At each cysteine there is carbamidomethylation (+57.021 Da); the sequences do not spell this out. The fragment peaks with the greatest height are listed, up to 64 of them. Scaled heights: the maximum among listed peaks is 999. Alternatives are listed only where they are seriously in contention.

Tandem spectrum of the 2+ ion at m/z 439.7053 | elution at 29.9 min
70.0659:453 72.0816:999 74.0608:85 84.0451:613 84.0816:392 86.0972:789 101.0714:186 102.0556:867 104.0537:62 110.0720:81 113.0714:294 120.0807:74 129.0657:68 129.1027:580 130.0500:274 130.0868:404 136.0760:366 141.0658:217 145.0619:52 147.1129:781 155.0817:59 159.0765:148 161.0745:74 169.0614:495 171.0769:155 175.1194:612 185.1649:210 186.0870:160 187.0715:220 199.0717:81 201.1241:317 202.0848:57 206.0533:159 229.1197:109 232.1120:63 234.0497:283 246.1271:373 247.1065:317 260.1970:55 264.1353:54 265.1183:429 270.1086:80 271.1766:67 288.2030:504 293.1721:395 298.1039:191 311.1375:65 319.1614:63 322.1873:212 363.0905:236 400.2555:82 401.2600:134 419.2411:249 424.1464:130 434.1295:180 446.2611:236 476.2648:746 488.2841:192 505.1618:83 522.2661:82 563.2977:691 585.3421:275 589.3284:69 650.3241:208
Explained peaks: 84.0451 immonium E-H2O | 86.0972 immonium L/I | 102.0556 a1 | 104.0537 immonium M | 159.0765 a2 | 169.0614 b2-H2O | 175.1194 y1 | 187.0715 b2 | 271.1766 y2-NH3 | 288.2030 y2 | 298.1039 b3-H2O | 419.2411 y3 | 476.2648 y4 | 563.2977 y5
Ranked matches:
1) EGESGMLR | 99%
Mods: none; Monoisotopic mass: 877.3964 Da; Precursor mass error: -0.4 ppm; Matched intensity: 36%; Cleavages seen: 6 of 7; Measured neutral mass: 877.396 Da; Residues the ladder does not order: E1-G2

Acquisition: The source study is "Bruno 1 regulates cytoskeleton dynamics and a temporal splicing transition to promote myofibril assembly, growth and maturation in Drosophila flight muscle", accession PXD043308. The sample was taken from Drosophila melanogaster. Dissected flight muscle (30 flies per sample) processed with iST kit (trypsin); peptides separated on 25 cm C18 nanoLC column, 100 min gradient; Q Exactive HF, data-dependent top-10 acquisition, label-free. Experimental condition: material: flight muscle. Proteolysis was carried out with trypsin. Acquired on Q Exactive HF with HCD.